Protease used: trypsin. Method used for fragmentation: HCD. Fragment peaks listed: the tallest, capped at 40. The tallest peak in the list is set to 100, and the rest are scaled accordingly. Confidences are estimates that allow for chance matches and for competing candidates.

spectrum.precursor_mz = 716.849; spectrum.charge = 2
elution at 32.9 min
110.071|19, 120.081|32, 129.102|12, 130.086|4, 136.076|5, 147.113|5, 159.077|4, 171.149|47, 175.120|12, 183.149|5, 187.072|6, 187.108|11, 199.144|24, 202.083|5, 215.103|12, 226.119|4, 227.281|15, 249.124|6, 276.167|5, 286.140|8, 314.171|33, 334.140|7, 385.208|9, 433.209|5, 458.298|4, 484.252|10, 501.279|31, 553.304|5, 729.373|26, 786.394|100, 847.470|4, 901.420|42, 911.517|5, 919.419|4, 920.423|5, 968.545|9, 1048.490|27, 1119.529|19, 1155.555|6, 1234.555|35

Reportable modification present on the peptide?
None.

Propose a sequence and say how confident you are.
VVDAFDGPMPQTR (0.99)

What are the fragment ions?
mz,ion
175.120,y1
276.167,y2
501.279,y4
729.373,y6
786.394,y7
901.420,y8
1048.490,y9
1119.529,y10
1234.555,y11
199.144,b2
314.171,b3
385.208,b4
484.252,y4-NH3
171.149,a2
159.077,internal DA-CO
187.072,internal DA
187.108,internal VD-CO
215.103,internal VD
226.119,internal PQ
286.140,internal VDA
334.140,internal DAF
433.209,internal VDAF
120.081,imm(F)

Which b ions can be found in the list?
b2, b3 and b4.

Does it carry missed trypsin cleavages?
None.

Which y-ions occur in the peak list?
y1, y2, y4, y6, y7, y8, y9, y10 and y11.